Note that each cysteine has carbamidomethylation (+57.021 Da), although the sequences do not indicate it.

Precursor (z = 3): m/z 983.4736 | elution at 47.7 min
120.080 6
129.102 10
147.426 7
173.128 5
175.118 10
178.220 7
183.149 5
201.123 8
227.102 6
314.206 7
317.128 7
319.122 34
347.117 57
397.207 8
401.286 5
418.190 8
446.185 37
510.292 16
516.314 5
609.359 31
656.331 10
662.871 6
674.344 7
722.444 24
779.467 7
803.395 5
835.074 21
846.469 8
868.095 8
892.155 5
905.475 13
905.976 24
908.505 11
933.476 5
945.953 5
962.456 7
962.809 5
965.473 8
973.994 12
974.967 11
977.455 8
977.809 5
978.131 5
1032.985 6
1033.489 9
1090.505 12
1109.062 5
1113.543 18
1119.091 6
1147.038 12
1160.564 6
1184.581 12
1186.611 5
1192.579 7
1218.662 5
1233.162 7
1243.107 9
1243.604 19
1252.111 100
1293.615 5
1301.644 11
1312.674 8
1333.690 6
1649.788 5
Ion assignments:
LS-CO internal 173.13
y1 175.12
LS internal 201.12
a2 319.12
b2 347.12
y3 401.29
a3 418.19
b3 446.19
y4 516.31
y23 3+ 835.07
y7 846.47
y24 3+ 868.10
precursor-H2O 3+ 977.46
y19 2+ 1032.99
y19 2+ 13C 1033.49
y20 2+ 1090.51
y21 2+ 1147.04
y11 1218.66
y23-H2O 2+ 1243.11
y23-NH3 2+ 1243.60
y23 2+ 1252.11
y24 2+ 1301.64
y12 1333.69
y15 1649.79
Ranked matches: {"CWVPLLDNDSVSDNDTGTLSKDDLLR": "probable, 90%"}
Mods: only the fixed ones
Molecular formula: C124H198N34O47S
Monoisotopic mass: 2947.3869 Da
Error: +4.1 ppm
Intensity explained: 53%
Residues the ladder does not order: C1-W2, P4-L5, N8-V11, S12-N14, T16-L19, S20-D22

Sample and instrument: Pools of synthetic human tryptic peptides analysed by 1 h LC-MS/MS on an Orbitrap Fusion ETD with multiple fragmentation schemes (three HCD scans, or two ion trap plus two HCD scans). Experimental condition: run type: standard. Acquired with HCD fragmentation. The sample consists of synthetic peptides.